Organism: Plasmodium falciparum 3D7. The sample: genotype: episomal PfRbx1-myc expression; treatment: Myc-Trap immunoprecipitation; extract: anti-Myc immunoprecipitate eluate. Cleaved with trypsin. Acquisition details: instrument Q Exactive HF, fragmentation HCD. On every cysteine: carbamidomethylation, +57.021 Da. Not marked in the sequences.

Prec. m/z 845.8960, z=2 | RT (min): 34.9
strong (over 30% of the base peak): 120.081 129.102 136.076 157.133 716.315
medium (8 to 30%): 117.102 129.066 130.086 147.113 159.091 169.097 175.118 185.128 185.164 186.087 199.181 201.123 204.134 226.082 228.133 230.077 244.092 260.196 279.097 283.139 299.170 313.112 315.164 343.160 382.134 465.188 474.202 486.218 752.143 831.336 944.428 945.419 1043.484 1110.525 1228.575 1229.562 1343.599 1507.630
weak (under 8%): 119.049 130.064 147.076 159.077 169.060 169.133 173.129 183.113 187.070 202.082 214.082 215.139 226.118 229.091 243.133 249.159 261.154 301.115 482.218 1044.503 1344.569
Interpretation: AIYDGQVIDAYFCR (prob. 0.99)
Modified residues: only the fixed ones; Formula: C76H111N19O23S; Calculated mass: 1689.7821 Da; Precursor error: -2.7 ppm; Matched intensity: 39%; Bond coverage: 9 of 13; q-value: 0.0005; Protein: HECT-type E3 ubiquitin transferase (PF3D7_0826100, Q8IB94); Organism: Plasmodium falciparum; Measured neutral mass: 1689.777 Da
Fragment matches: 120.081 [imm F], 136.076 [imm Y], 157.133 [a2], 175.118 [y1], 185.128 [b2], 301.115 [internal DGQ], 465.188 [y3-NH3], 482.218 [y3], 716.315 [y5], 831.336 [y6], 944.428 [y7], 1043.484 [y8], 1228.575 [y10], 1343.599 [y11]